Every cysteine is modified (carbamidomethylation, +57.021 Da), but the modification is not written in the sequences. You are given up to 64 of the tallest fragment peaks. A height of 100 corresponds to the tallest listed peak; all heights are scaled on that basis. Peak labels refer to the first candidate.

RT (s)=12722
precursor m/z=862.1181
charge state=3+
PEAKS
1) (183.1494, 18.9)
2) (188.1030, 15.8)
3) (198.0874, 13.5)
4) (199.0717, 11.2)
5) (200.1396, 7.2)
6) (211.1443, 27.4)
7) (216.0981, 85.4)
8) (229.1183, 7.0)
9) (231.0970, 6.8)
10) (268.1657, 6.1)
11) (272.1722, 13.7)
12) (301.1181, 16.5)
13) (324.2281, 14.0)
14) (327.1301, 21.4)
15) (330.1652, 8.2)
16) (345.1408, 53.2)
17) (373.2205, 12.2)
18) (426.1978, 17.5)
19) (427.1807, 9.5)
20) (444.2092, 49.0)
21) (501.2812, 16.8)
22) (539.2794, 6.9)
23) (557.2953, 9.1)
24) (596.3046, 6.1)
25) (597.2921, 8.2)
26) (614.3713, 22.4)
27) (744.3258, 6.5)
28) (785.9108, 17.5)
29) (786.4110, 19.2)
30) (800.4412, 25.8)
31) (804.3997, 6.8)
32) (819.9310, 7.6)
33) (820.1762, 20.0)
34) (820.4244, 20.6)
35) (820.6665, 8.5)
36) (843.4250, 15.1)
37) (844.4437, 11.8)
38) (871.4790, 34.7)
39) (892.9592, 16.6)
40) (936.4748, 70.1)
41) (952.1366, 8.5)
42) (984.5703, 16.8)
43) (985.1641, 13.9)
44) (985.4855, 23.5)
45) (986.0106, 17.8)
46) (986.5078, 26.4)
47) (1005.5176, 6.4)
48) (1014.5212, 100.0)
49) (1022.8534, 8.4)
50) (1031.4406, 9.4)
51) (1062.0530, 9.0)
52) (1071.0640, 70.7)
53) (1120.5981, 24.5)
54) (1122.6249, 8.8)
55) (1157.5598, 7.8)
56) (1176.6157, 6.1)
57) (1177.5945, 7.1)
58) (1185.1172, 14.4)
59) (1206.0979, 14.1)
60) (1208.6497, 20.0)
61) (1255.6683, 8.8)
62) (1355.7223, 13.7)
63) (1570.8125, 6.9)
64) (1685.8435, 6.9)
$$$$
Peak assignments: y(2) +PR = 272.1722, y(3) +T = 373.2205, y(4) +Q = 501.2812, y(6) +WI = 800.4412, y(7) +A = 871.4790, y(8) +L = 984.5703, y(10) +SH = 1208.6497, y(11) +F = 1355.7223, y(13) +SQ = 1570.8125, y(13)(2+) = 785.9108, y(14) +D = 1685.8435, y(14)(2+) = 843.4250, y(16)(2+) +SV = 936.4748, y(17)(2+) +V = 986.0106, y(19)(2+) +LG = 1071.0640, y(20)(2+) +V = 1120.5981, y(21)(2+) +E = 1185.1172, b(2) +NT = 216.0981, b(3) +E = 345.1408, b(4) +V = 444.2092, b(5) +L = 557.2953, b(10) = 1014.5212, y(18)-H2O(2+) = 1005.5176, y(19)-H2O(2+) = 1062.0530, y(21)-NH3(2+) = 1176.6157, b(2)-H2O = 198.0874, b(2)-NH3 = 199.0717, b(3)-H2O = 327.1301, b(4)-H2O = 426.1978, b(4)-NH3 = 427.1807, b(5)-H2O = 539.2794, b(6)-H2O = 596.3046, b(6)-NH3 = 597.2921, a(2) = 188.1030, EV internal = 229.1183, TE internal = 231.0970, TEV internal = 330.1652, y(13)(2+)+i = 786.4110, y(17)(2+)+i = 986.5078
Possible sequences:
  NTEVLGVSVDSQFSHLAWIQTPR (90%)
Molecular formula: C115H178N32O36
Calculated mass: 2583.3082 Da
Mass error: +9.4 ppm
Matched intensity: 74%
Bond coverage: 16 of 22
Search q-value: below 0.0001
Stretches of unproven order: N1-T2, S8-V9, S11-Q12, S14-H15, W18-I19, P22-R23

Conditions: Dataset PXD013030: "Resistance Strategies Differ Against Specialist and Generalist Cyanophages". Sample details: organism: Synechococcus; treatment: cyanophage infection. Peptides were generated by digestion with trypsin. Setup: Q Exactive, HCD.